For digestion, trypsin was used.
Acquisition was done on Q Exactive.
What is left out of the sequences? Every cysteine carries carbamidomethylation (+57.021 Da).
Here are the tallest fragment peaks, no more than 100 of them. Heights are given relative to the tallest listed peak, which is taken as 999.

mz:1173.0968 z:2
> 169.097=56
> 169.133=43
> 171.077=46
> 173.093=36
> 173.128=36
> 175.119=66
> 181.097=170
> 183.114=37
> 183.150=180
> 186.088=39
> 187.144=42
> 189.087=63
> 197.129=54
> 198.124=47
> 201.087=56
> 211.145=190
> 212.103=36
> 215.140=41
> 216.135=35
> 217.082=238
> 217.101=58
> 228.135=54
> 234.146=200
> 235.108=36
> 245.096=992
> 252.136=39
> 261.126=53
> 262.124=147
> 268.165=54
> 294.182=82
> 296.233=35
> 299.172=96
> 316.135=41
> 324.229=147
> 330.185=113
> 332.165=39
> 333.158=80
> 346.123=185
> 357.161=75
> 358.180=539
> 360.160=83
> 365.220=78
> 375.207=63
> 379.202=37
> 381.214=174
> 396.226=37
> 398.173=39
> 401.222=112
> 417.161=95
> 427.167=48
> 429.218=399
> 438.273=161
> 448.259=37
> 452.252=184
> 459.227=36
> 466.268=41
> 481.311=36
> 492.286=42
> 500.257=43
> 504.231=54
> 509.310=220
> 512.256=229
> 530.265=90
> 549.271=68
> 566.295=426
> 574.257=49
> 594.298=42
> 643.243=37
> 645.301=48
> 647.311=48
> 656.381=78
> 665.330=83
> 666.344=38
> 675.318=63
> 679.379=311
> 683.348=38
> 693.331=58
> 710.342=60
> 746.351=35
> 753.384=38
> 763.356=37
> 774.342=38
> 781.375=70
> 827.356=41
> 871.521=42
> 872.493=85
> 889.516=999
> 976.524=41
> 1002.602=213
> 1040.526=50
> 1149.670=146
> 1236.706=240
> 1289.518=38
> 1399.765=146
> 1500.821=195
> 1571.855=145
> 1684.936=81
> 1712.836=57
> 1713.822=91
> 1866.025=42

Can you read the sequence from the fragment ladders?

Neutral mass 2344.179 Da (precursor m/z 1173.0968, 2+).

For the y series, read from the C-terminus and start from water plus a proton (19.018):
y2 234.146: +215.128 = a gap (could be K + S, in either order)
y3 381.214: +147.068 = F
y4 452.252: +71.038 = A
y5 566.295: +114.043 = N
y6 679.379: +113.084 = L/I
y8 889.516: +210.137 = a gap (could be L/I + P, in either order)
y9 1002.602: +113.086 = L/I
y10 1149.670: +147.068 = F
y11 1236.706: +87.036 = S
y12 1399.765: +163.059 = Y
y13 1500.821: +101.056 = T
y14 1571.855: +71.034 = A
y15 1684.936: +113.081 = L/I
From the end of the y ladder to the whole peptide (MH+): 660.25 = a stretch that the mass alone does not identify

The b ladder begins at 1.007 (a proton) and is read from the N-terminus:
b2 217.082: +216.075 = a gap (could be D + T, or E + S, in either order)
b3 346.123: +129.041 = E
b4 417.161: +71.038 = A
b? 774.342: +357.181 = a stretch that the mass alone does not identify

b 417.161 plus y 1684.936 differs from the neutral mass plus two protons by 244.10 = a gap (could be M(+15.99) + P, in either order)

Sequence with mass gaps: <gap 216.075>EA<gap 244.10>LATYSFL<gap 210.137>LNAF<gap 215.128>. L stands for leucine or isoleucine, which have the same mass.

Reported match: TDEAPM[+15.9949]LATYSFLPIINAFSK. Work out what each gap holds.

The gap of 216.075 is TD, calculated 216.075.
The gap of 244.10 is PM[+15.9949], calculated 244.088.
The gap of 210.137 is PI, calculated 210.137.
The gap of 215.128 is SK, calculated 215.127.
Total: 2344.166 Da calculated, 2344.179 Da from the precursor.

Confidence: 0.99
Assignments: 189.087: a2, 216.135: y2-H2O, 217.082: b2, 234.146: y2, 299.172: int(INA), 316.135: int(APM[+15.9949]), 324.229: int(LPI), 332.165: int(M[+15.9949]LA), 333.158: int(NAF), 346.123: b3, 358.180: int(PM[+15.9949]L), 381.214: y3, 398.173: int(YSF), 417.161: b4, 429.218: int(APM[+15.9949]L), 438.273: int(PIIN), 452.252: y4, 509.310: int(PIINA), 530.265: int(PM[+15.9949]LAT), 549.271: y5-NH3, 566.295: y5, 643.243: b6-H2O, 656.381: int(PIINAF), 679.379: y6, 693.331: int(PM[+15.9949]LATY), 710.342: b7-CH4SO, 774.342: b7, 781.375: b8-CH4SO, 827.356: b8-H2O, 872.493: y8-NH3, 889.516: y8, 1002.602: y9, 1149.670: y10, 1236.706: y11, 1399.765: y12, 1500.821: y13, 1571.855: y14, 1684.936: y15